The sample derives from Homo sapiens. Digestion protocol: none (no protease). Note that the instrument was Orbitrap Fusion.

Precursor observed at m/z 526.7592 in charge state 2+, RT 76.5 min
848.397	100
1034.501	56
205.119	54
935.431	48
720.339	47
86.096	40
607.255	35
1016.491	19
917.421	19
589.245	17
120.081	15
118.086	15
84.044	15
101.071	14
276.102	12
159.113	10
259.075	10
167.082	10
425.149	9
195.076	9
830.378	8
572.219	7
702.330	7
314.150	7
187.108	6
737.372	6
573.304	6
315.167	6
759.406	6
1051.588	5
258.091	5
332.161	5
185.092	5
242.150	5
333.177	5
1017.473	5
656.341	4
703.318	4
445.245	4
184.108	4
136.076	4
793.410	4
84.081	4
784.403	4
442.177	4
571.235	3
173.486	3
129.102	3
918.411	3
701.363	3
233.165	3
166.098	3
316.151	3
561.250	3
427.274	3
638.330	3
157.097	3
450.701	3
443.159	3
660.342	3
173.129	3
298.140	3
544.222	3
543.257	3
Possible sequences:
* QM(+15.99)PSFLQSV (prob. 0.99)
Modifications: oxidation on M2; Chemical formula: C46H73N11O15S; Theoretical neutral mass: 1051.5008 Da; Precursor error: +2.9 ppm; Bond coverage: 5 of 8; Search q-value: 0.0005; Taxon: Homo sapiens; Residues the ladder does not order: Q1-M2, P3-F5
Annotated peaks: 84.044 -> imm. Q-NH3 | 86.096 -> imm. L/I | 101.071 -> a1 | 118.086 -> y1 | 120.081 -> imm. F | 157.097 -> internal PS-CO | 167.082 -> internal PS-H2O | 185.092 -> internal PS | 187.108 -> y2-H2O | 205.119 -> y2 | 242.150 -> internal LQ | 258.091 -> b2-H2O | 259.075 -> b2-NH3 | 276.102 -> b2 | 314.150 -> internal PSF-H2O | 315.167 -> y3-H2O | 316.151 -> y3-NH3 | 332.161 -> internal PSF | 333.177 -> y3 | 442.177 -> b4-H2O | 443.159 -> b4-NH3 | 445.245 -> internal PSFL | 543.257 -> b5-CH4SO | 573.304 -> internal PSFLQ | 589.245 -> b5-H2O | 607.255 -> b5 | 656.341 -> b6-CH4SO | 702.330 -> b6-H2O | 703.318 -> b6-NH3 | 720.339 -> b6 | 759.406 -> y7-H2O | 784.403 -> b7-CH4SO | 848.397 -> b7 | 917.421 -> b8-H2O | 918.411 -> b8-NH3 | 935.431 -> b8